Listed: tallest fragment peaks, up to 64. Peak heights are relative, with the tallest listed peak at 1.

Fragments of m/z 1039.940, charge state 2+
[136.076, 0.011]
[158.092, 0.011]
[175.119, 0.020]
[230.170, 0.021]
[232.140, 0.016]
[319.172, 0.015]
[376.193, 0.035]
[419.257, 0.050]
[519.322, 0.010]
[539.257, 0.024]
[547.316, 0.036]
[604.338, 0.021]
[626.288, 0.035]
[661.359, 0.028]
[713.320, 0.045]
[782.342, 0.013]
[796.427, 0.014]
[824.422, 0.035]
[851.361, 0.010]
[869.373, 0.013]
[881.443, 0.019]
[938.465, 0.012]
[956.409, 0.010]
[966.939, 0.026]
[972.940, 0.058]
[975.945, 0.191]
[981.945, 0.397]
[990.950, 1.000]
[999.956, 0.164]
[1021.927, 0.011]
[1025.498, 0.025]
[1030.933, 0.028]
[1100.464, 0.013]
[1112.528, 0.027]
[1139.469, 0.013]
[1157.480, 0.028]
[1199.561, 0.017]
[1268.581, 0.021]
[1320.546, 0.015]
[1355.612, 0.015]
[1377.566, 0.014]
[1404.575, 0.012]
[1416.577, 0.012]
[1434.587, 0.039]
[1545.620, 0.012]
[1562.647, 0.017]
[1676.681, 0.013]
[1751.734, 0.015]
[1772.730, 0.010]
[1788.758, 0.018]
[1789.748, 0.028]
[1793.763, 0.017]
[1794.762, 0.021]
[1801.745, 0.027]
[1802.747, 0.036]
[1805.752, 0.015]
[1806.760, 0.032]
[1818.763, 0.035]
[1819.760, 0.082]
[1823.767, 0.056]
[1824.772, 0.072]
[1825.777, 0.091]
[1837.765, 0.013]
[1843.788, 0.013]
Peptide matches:
#1 (+304.21)-NQGGYGGSSSS(+79.97)SSYGSGR 0.95
Elemental formula: C74[13C]7H125N24[15N]2O36P
Explained intensity: 53%
Backbone bonds with an ion: 17 of 17
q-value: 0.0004
Order not shown by the fragments: none
Explained peaks: 136.076 is imm Y, 158.092 is y1-NH3, 175.119 is y1, 232.140 is y2, 319.172 is y3, 376.193 is y4, 419.257 is b1, 519.322 is a2, 539.257 is y5, 547.316 is b2, 604.338 is b3, 626.288 is y6, 661.359 is b4, 713.320 is y7, 782.342 is y8-H3PO4, 796.427 is a5, 824.422 is b5, 869.373 is y9-H3PO4, 881.443 is b6, 938.465 is b7, 956.409 is y10-H3PO4, 990.950 is p-H3PO4++, 1025.498 is b8, 1030.933 is p-H2O++, 1100.464 is y12-H3PO4, 1112.528 is b9, 1157.480 is y13-H3PO4, 1199.561 is b10, 1268.581 is b11-H3PO4, 1320.546 is y14-H3PO4, 1355.612 is b12-H3PO4, 1377.566 is y15-H3PO4, 1434.587 is y16-H3PO4, 1562.647 is y17-H3PO4

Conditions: The sample comes from Homo sapiens. Experimental condition: run type: fraction series; extract: Fe-NTA phosphopeptide enrichment; fraction: 21. Digestion enzyme: trypsin. Fragmentation was carried out by HCD, with Orbitrap Ascend as the instrument.